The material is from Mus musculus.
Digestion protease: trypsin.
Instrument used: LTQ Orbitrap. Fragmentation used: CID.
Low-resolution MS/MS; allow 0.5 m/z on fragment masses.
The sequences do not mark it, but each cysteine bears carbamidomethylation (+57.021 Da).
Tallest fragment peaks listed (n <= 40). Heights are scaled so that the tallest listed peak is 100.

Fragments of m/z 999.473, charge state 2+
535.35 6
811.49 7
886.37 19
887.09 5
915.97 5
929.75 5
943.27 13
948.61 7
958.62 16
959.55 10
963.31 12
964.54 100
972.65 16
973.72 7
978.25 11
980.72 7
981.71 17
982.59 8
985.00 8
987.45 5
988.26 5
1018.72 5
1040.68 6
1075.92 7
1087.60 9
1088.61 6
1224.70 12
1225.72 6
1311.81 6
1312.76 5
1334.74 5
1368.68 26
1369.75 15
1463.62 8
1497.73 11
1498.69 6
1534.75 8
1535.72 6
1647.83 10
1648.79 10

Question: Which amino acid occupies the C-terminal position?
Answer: Lysine, K.

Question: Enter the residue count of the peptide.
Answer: Length: 17 residues.

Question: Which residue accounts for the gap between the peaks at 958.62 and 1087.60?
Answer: Between the peaks lies a gap of 128.98, matching glutamate (E), for which the residue mass is 129.04.

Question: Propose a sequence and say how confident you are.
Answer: INCLEGSHEFFEAIGFK - near certain

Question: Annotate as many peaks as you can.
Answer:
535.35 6 y(5)
811.49 7 y(7)
886.37 19 y(15)^2
887.09 5 unknown
915.97 5 unknown
929.75 5 unknown
943.27 13 y(16)^2
948.61 7 unknown
958.62 16 y(8)
959.55 10 y(8) 13C
963.31 12 unknown
964.54 100 unknown
972.65 16 unknown
973.72 7 unknown
978.25 11 unknown
980.72 7 unknown
981.71 17 unknown
982.59 8 unknown
985.00 8 unknown
987.45 5 unknown
988.26 5 unknown
1018.72 5 unknown
1040.68 6 b(9)
1075.92 7 unknown
1087.60 9 y(9)
1088.61 6 y(9) 13C
1224.70 12 y(10)
1225.72 6 y(10) 13C
1311.81 6 y(11)
1312.76 5 y(11) 13C
1334.74 5 b(11)
1368.68 26 y(12)
1369.75 15 y(12) 13C
1463.62 8 b(12)
1497.73 11 y(13)
1498.69 6 y(13) 13C
1534.75 8 b(13)
1535.72 6 b(13) 13C
1647.83 10 b(14)
1648.79 10 b(14) 13C

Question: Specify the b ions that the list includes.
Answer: b9, b11, b12, b13 and b14.

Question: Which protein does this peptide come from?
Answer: UBX domain-containing protein 6 (Ubxn6, Q99PL6), residues 208 to 224.

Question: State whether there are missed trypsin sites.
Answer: No missed cleavages.

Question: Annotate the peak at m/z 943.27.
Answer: The peak at m/z 943.27 is y(16)^2: the last 16 residues (NCLEGSHEFFEAIGFK), charge 2+.